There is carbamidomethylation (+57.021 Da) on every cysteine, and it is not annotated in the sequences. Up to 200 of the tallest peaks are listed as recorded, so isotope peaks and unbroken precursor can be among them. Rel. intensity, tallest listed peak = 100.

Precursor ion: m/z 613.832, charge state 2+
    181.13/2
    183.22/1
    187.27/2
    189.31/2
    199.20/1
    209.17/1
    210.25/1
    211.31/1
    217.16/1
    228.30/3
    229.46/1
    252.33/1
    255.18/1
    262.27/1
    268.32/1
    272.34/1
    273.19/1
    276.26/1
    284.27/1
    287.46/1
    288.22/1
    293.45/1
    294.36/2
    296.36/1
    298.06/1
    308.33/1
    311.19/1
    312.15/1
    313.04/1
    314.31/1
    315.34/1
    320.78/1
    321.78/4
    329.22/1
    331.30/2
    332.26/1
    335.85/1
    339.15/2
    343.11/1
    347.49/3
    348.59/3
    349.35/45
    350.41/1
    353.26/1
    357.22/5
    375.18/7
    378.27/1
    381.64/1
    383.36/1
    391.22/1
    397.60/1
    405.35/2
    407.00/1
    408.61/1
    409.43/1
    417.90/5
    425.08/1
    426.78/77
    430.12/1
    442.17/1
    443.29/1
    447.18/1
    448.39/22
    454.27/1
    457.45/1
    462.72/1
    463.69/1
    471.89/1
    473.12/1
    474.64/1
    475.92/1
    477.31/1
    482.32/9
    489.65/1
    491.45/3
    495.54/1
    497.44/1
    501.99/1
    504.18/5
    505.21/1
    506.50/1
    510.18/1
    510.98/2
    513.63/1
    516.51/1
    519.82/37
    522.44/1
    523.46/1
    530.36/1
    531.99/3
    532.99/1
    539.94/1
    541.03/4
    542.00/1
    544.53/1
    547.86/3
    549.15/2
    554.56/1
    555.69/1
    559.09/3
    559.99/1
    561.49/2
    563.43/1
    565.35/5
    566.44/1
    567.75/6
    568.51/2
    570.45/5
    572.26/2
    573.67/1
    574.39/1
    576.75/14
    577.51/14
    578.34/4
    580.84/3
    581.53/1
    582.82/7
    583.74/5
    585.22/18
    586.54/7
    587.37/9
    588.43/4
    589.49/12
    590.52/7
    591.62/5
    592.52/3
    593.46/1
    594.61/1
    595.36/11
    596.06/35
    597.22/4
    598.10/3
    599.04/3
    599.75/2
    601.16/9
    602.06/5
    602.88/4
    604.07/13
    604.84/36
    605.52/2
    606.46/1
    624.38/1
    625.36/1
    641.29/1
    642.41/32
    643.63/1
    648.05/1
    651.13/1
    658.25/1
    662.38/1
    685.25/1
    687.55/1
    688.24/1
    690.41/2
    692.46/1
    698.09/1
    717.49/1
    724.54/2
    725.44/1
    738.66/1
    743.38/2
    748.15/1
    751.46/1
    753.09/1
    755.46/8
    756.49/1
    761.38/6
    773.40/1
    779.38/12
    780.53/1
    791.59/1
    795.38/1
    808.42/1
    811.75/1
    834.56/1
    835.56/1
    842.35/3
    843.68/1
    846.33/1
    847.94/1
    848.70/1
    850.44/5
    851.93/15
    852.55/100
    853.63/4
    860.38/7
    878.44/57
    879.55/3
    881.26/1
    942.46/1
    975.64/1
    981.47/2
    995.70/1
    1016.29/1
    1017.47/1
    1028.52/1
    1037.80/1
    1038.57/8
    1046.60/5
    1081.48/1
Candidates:
#1 STGEPLGHVPAR(+6.02) (very high)
Modifications: a heavy SILAC label on R12 | Theoretical neutral mass: 1225.6511 Da | Intensity explained: 57% | Cleavages seen: 7 of 11 | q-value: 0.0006 | Protein match: Lipoma-preferred partner homolog (Lpp, Q8BFW7) | Position in protein: 11-22 | Precursor neutral mass: 1225.649 Da
Ions assigned: y8 = 852.55, y8^2+ = 426.78, b9 = 878.44, y3 = 349.35, y10^2+ = 519.82, precursor-H2O^2+ = 604.84, y6 = 642.41, y4 = 448.39, b6 or y5 = 585.22, b8 = 779.38, y9-H2O^2+ = 482.32, y10 = 1038.57, y7 = 755.46, b9-H2O = 860.38, b4 = 375.18, b8-H2O = 761.38, a9 = 850.44, b4-H2O = 357.22, b11 = 1046.60, y8 13C = 853.63, b9 13C = 879.55, y1 = 181.13, y3-H2O = 331.30, b8 13C = 780.53, y3 13C = 350.41, y7 13C = 756.49

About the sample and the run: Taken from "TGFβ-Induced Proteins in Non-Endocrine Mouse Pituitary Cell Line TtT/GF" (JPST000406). This sample is of Mus musculus origin. Recorded for this sample: strain: TtT/GF; material: cultured cells; silac mix: vehicle (light) and TGFβ (heavy); fraction: fraction 14. Digested with trypsin. Instrument: LTQ Orbitrap. Expect fragment mass errors of up to 0.5 m/z.